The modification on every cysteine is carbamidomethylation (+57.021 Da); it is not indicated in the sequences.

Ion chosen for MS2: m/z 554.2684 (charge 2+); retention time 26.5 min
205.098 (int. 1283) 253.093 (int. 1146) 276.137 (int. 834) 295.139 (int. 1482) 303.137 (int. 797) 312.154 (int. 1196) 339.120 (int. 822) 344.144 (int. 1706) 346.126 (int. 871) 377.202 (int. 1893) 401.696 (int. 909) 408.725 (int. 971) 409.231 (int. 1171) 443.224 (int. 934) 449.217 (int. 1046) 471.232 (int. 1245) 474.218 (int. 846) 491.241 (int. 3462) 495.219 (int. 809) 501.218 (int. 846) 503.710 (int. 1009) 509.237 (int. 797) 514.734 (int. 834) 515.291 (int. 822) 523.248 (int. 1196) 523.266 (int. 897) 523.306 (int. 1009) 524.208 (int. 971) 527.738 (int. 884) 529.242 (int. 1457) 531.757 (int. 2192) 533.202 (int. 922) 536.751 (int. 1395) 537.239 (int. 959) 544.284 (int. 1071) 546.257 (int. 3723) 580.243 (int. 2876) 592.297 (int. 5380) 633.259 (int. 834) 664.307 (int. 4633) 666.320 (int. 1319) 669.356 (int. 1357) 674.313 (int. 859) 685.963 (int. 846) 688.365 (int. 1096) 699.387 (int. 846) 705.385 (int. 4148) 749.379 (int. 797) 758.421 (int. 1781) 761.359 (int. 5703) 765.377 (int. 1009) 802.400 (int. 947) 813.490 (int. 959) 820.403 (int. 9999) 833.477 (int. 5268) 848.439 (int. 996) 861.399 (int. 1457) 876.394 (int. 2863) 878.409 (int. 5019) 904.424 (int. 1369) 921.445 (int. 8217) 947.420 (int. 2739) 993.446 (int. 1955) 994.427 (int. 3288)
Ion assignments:
377.202: y3
401.696: y7-H2O++
474.218: y4-NH3
491.241: y4
592.297: y5
688.365: y6-NH3
705.385: y6
802.400: y7-H2O
820.403: y7
904.424: y8-NH3
921.445: y8
Proposed peptide: WTN[+0.9840]LTNTEK
Confidence in the match: near certain, 99%
Formula: C48H74N12O18 | Error: -1.9 ppm | Intensity explained: 31% | Bonds covered: 6 of 8 | Protein match: TonB-dependent receptor (CCNA_00210, A0A0H3C4Q2) | Residues: 728-736 | Organism: Caulobacter vibrioides | Residues whose order the peaks leave open: T7-K9

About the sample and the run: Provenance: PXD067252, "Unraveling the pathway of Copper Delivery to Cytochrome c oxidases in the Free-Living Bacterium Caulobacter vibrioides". The sample analysed here came from Caulobacter vibrioides NA1000. Sample conditions: strain: NA1000; material: whole cells. The enzyme used for digestion was trypsin. MS/MS acquired on timsTOF Pro.